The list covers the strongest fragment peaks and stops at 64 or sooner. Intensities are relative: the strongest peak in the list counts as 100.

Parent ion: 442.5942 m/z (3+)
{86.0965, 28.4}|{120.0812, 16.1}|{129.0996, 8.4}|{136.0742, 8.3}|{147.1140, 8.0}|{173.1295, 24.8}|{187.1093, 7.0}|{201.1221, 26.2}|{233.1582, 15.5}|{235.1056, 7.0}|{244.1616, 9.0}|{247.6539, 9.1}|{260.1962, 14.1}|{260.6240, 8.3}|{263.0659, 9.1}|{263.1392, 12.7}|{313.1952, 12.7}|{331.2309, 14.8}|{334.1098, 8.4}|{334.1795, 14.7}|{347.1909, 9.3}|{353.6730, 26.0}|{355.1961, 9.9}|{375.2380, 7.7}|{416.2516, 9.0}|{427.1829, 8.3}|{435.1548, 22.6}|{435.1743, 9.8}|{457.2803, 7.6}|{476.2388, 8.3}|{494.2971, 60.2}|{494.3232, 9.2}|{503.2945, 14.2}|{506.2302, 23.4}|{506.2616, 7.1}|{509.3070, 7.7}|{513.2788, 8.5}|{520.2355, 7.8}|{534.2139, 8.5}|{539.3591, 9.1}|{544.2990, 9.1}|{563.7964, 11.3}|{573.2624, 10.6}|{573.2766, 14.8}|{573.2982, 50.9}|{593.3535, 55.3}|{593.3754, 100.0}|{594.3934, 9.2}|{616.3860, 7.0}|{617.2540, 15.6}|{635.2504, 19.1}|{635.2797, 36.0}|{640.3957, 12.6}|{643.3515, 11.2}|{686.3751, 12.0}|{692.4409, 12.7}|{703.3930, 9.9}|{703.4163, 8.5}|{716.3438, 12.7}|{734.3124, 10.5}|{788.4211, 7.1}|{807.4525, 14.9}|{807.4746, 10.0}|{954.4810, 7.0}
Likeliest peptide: AVAALLTIPEAEK [90%]
Calculated monoisotopic mass: 1324.7602 Da
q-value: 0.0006
Taxon: Homo sapiens
Neutral mass: 1324.761 Da
Order taken from the database: A1-A4, A11-E12
Fragment ions: 147.1140 [y1]; 347.1909 [y3]; 476.2388 [y4]; 573.2982 [y5]; 686.3751 [y6]; 313.1952 [b4]; 539.3591 [b6]; 86.0965 [immonium L/I]

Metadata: Taxon: Homo sapiens. The proteins had been digested by trypsin. Instrument of acquisition: TripleTOF 5600.